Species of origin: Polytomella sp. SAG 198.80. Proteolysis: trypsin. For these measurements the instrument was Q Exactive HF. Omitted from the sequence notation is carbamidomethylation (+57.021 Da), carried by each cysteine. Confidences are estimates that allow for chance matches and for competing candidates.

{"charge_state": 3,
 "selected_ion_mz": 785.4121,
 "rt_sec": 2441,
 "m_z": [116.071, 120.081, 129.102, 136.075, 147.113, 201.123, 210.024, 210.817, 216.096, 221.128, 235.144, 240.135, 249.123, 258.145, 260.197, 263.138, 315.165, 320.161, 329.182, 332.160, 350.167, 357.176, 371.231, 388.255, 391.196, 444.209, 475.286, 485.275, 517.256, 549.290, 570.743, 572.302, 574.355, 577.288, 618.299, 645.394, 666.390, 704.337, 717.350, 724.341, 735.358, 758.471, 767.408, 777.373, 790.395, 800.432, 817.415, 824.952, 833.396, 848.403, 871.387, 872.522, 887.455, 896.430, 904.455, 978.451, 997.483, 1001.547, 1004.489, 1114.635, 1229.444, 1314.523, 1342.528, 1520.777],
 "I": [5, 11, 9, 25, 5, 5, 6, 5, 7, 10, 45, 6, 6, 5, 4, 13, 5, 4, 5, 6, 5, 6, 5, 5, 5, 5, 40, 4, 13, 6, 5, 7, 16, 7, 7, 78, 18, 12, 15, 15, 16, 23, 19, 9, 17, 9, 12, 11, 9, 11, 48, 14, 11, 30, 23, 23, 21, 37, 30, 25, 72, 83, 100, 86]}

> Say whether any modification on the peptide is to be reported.
No, there is none to report.

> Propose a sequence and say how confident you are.
YVSAGVEKYNELENIAVSQLK
Certainty: near certain, 99%

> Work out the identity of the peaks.
ion	m/z
y13	1520.777
y6	645.394
a2	235.144
y4	475.286
y9	1001.547
Imm-Y	136.075
y10	1114.635
y7	758.471
b9	997.483
y5	574.355
y8	872.522
b2	263.138
b8-17	817.415
y14^2	824.952
y1-18	129.102
int SQ	216.096
b6	577.288
int EK-18	240.135
b3-18	332.160
int NEL	357.176
int VSQ	315.165
b3	350.167
int EK	258.145
y1	147.113
y3	388.255
int SQL	329.182
y3-17	371.231
y2	260.197

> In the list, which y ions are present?
y1, y2, y3, y4, y5, y6, y7, y8, y9, y10, y13 and y14.